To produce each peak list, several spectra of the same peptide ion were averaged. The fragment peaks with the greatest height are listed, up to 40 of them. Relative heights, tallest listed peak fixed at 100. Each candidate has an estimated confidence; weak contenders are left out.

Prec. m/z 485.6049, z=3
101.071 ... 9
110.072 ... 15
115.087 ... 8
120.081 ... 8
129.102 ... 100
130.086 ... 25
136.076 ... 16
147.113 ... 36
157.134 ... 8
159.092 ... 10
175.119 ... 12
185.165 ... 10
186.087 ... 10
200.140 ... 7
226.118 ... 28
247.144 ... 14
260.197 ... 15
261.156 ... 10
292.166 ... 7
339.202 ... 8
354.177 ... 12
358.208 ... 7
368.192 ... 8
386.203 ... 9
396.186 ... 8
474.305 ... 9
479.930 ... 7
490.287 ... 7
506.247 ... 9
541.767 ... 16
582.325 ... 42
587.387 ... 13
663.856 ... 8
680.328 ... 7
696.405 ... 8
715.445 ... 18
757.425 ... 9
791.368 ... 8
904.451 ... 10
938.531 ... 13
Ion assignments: 147.113 = y1 +K, 260.197 = y2 +I, 696.405 = y6, 938.531 = y8 +LE, 582.325 = y10++ +PQ, 663.856 = y11++ +Y, 292.166 = b2 +KY, 506.247 = b8++, 541.767 = b9++ +A, 129.102 = y1-H2O, 130.086 = y1-NH3, 479.930 = precursor-NH3+++, 339.202 = internal PQL, 101.071 = Q immonium, 110.072 = H immonium, 136.076 = Y immonium
Proposed sequence: KYPQLEHDAIIK [99%]
Formula: C67H107N17O19; Explained intensity: 57%

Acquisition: The material is from Escherichia coli. Fragment ions were generated by HCD.